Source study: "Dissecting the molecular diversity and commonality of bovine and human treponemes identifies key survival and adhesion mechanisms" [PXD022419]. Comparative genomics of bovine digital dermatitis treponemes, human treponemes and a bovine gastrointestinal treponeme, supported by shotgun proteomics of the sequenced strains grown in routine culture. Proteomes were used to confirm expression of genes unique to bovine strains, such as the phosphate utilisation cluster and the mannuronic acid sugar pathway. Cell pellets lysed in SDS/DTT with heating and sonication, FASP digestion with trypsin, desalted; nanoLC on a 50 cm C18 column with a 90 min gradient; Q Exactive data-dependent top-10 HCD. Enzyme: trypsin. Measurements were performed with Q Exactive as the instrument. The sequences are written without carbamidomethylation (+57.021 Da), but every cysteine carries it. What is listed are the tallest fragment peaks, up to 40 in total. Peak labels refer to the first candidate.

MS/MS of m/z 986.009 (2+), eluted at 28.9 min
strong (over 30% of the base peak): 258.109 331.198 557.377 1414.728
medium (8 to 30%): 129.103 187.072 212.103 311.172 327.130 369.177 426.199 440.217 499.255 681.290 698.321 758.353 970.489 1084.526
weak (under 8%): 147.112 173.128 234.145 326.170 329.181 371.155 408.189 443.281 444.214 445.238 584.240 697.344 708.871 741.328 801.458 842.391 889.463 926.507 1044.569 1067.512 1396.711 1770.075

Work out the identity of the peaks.
147.112 = y1+ +K; 234.145 = y2+ +S; 331.198 = y3+ +P; 445.238 = y4+ +N; 801.458 = y7+ +VEK; 1044.569 = y9+ +KD; 1414.728 = y13+; 187.072 = b2+ +EG; 258.109 = b3+ +A; 444.214 = b5+ +VS; 129.103 = y1-H2O+; 1396.711 = y13-H2O+; 426.199 = b5-H2O+; 212.103 = internal NP; 371.155 = internal PSAD; 499.255 = internal PSADK

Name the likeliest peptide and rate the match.
EGAVSLPSADKDVEKNPSK 0.98

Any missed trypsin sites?
No cut occurred after K11 and K15, so the count is 2.

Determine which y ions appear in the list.
y1, y2, y3, y4, y7, y9 and y13.

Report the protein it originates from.
BMP family ABC transporter substrate-binding protein (FUT82_12460, A0AAE6M7N3, Treponema phagedenis), residues 310 to 328.